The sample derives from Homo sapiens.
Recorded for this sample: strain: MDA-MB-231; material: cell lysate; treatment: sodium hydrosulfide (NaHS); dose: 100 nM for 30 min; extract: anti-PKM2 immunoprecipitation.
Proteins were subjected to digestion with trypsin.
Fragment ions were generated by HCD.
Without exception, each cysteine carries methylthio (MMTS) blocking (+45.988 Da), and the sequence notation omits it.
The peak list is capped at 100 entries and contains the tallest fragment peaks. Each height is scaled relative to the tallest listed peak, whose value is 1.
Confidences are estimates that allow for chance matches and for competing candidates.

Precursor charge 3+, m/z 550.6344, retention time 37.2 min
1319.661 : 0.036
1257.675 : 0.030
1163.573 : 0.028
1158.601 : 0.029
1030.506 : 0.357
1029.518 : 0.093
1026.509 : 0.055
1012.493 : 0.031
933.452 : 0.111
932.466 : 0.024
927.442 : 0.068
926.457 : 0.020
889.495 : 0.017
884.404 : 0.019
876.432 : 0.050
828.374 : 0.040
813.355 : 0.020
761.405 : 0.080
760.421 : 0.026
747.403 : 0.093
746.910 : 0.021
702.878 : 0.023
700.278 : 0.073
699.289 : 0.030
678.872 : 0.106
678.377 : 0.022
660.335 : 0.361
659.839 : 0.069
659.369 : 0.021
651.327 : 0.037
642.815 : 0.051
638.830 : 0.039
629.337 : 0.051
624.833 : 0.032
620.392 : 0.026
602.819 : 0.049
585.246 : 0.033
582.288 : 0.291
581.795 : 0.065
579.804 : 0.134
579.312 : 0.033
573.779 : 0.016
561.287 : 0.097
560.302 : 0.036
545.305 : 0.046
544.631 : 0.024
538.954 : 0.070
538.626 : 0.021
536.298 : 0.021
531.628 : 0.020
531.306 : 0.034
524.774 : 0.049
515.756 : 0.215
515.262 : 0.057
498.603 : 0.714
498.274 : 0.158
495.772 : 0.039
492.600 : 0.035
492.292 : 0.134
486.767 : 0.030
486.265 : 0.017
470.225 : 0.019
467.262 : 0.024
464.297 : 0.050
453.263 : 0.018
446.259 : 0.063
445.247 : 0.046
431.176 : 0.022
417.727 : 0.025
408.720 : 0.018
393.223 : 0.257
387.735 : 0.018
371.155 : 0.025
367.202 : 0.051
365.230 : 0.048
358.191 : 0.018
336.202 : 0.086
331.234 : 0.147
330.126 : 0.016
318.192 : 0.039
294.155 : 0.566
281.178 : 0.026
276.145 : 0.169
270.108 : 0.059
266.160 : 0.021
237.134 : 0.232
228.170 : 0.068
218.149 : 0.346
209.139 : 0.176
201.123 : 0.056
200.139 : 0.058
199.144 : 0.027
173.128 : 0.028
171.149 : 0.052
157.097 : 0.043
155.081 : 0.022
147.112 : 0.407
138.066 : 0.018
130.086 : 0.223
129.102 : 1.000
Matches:
* KGPEDTAQ(+0.98)LAHAVLAK (confidence 45%)
* none of these (confidence 55%)
Fragment ions: 147.112 y1; 218.149 y2; 331.234 y3; 761.405 y15^2; 828.374 b8; 1012.493 b10; 1319.661 b13; 660.335 b13^2; 129.102 y1-H2O; 130.086 y1-NH3; 200.139 y2-H2O; 201.123 y2-NH3; 651.327 b13-H2O^2; 544.631 precursor-H2O^3